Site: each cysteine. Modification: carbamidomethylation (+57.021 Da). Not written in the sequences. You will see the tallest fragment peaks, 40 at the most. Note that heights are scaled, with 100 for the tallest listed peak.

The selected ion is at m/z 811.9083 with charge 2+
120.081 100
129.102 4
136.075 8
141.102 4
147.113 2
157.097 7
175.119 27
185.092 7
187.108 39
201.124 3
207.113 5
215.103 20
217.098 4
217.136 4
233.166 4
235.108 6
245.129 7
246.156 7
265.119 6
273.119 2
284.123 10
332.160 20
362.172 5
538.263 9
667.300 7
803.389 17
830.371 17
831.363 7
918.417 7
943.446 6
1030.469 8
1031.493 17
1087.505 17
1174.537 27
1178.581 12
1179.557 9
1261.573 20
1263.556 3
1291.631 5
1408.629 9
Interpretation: SPFIFIDGEEIEAR 99%
Modifications: none | Molecular formula: C74H111N17O24 | Calculated monoisotopic mass: 1621.7988 Da | Precursor mass error: +2.0 ppm | Cleavages seen: 7 of 13 | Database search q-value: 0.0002 | From protein: ATP-dependent helicase HrpA (TPE_0463, S6A7Z8) | Residues: 471-484 | Precursor neutral mass: 1621.802 Da
Labelled peaks: 120.081 -> Imm-F | 175.119 -> y_1+ | 332.160 -> b_3+ | 803.389 -> y_7+ | 1031.493 -> y_9+ | 185.092 -> b_2+ | 157.097 -> a_2+ | 918.417 -> y_8+ | 245.129 -> int. PF | 246.156 -> y_2+ | 217.136 -> int. PF-CO

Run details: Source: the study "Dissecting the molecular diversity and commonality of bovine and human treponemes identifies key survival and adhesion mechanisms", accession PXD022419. Sample details: organism: Treponema pedis; material: cell pellet. Proteolysis was carried out with trypsin. MS used: Q Exactive.